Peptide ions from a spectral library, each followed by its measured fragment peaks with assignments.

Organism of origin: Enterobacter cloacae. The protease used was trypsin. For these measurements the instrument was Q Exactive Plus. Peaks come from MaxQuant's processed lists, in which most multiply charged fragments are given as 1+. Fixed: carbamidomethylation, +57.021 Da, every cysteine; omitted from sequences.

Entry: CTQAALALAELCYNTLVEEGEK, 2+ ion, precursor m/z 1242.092
	256.165 [5%] int AAL
	262.086 [4%] b2+
	271.140 [4%] int QAA
	327.203 [4%] int AALA
	333.178 [14%] y3+
	367.199 [6%]
	372.135 [8%] b3-H2O+
	390.146 [21%] b3+
	423.201 [4%]
	438.236 [6%]
	455.262 [4%]
	461.183 [21%] b4+
	462.229 [13%]
	485.274 [5%]
	487.197 [4%]
	514.209 [6%] b5-H2O+
	515.199 [5%]
	529.244 [5%]
	532.220 [26%] b5+
	536.281 [8%]
	538.299 [4%]
	558.234 [4%]
	573.254 [10%] y5-H2O+
	591.264 [36%] y5+
	600.283 [10%]
	603.259 [6%]
	607.321 [11%]
	617.309 [4%] a6+
	627.293 [5%] b6-H2O+
	628.281 [4%] b6-NH3+
	645.303 [24%] b6+
	671.322 [7%]
	690.333 [30%] y6+
	698.325 [15%] b7-H2O+
	716.342 [35%] b7+
	720.411 [5%]
	784.405 [5%]
	787.376 [5%]
	803.418 [16%] y7+
	811.412 [7%] b8-H2O+
	829.426 [15%] b8+
	843.462 [5%]
	900.465 [10%] b9+
	904.468 [16%] y8+
	1018.505 [23%] y9+
	1029.503 [11%] b10+
	1142.586 [4%] b11+
	1181.573 [25%] y10+
	1323.596 [6%] y11-H2O+
	1341.602 [59%] y11+
	1454.685 [48%] y12+
	1565.715 [3%] y13-H2O+
	1566.705 [5%] y13-NH3+
	1569.859 [10%]
	1583.731 [67%] y13+
	1637.749 [4%] y14-NH3+
	1654.767 [100%] y14+
	1657.757 [4%]
	1749.832 [5%] y15-H2O+
	1767.850 [72%] y15+
	1838.888 [74%] y16+
	1951.986 [13%] y17+
	1953.950 [9%]
	2023.029 [6%]
Chance of being right: 0.99